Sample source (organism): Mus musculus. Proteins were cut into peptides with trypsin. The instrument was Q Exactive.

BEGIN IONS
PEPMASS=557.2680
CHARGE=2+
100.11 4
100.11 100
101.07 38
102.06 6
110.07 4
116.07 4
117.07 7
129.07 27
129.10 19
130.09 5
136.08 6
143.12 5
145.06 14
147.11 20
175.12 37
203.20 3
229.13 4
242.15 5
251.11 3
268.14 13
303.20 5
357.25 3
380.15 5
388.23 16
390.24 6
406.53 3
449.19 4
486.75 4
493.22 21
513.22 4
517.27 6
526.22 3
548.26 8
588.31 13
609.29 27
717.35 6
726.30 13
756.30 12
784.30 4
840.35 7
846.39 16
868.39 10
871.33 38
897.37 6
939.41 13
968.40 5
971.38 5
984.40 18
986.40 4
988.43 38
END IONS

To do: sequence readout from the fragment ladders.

Given a precursor m/z of 557.2680 and a charge of 2+, the neutral mass equals 1112.521 Da.

y series, read from the C-terminus, starting from water plus a proton (19.018):
y1 175.12: +156.10 = R
y? 388.23: +213.11 = a gap that fits G + R, or N + V (order open)
y? 517.27: +129.04 = E
y? 588.31: +71.04 = A
y? 717.35: +129.04 = E
y? 846.39: +129.04 = E
From the final y ion to the whole peptide (MH+): 267.14 = unidentified residues

The b series is read from the N-terminus and starts from a proton (1.007):
b? 268.14: +267.13 = unidentified residues
b? 526.22: +258.08 = tentatively E + E
b? 726.30: +200.08 = a gap that fits A + E, or C + P (order open)
b? 868.39: +142.09 = tentatively A + A
b? 939.41: +71.02 = A
Gap from the last b ion to MH+ - H2O: 156.11 = R

Sequence with mass gaps: {267.13}EEAE{142.09}AR.

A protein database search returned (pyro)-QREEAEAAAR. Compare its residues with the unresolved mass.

267.13: (pyro)-QR, 267.133 by calculation
142.09: AA, 142.074 by calculation
Calculated mass 1112.521 Da; observed 1112.521 Da.

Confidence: almost certain, 99%
Marked peaks:
y1	175.12
y4	388.23
y8	846.39
b2	268.14
y6	588.31
b6	726.30
b9	939.41
b8	868.39
precursor-18^2	548.26
imm(E)	102.06
y5	517.27
y7	717.35
b3-17	380.15
y2-17	229.13
b2-17	251.11
b4	526.22